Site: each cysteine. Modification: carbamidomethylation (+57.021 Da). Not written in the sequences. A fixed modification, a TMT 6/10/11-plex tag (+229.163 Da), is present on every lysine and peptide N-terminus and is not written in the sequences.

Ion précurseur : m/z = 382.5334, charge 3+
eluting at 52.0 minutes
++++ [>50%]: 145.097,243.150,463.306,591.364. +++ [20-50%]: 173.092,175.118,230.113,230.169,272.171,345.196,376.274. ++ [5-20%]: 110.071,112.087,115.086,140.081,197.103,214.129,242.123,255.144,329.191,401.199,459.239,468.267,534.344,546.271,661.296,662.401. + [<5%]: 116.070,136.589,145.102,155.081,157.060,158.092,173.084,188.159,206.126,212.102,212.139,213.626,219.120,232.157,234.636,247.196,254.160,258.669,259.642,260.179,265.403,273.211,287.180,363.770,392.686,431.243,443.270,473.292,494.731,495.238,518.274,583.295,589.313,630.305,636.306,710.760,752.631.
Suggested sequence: DNSDGRPR
Confidence: 0.98
Elemental formula: C42[13C]4H77N16[15N]O17
Theoretical neutral mass: 1144.5788 Da
Precursor error: -0.4 ppm
Intensity explained: 40%
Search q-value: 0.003
Source protein: AAA+ ATPase domain-containing protein (CHLRE_17g747247v5, A0A2K3CS49)
Order not shown by the fragments: G5-R6
Explained peaks: 112.087 immonium R-NH3 | 136.589 y2++ | 158.092 y1-NH3 | 175.118 y1 | 206.126 y3-NH3++ | 230.169 whole tag | 234.636 y4-NH3++ | 243.150 y4++ | 254.160 y2-H2O | 255.144 y2-NH3 | 272.171 y2 | 345.196 b1 | 392.686 y7-NH3++ | 401.199 y7++ | 431.243 a2 | 459.239 b2 | 468.267 y4-NH3 | 518.274 a3 | 546.271 b3 | 583.295 y5-NH3 | 661.296 b4

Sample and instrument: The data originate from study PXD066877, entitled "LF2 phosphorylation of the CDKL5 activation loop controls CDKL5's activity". Biological source: Chlamydomonas reinhardtii. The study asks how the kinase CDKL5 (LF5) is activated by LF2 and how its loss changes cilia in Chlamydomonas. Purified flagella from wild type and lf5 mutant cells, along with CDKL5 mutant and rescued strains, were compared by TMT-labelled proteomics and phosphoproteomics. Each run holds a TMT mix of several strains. The sample: method: TMT 6-plex, Q Exactive Plus. Peptides were generated by digestion with trypsin. Fragmentation type: HCD.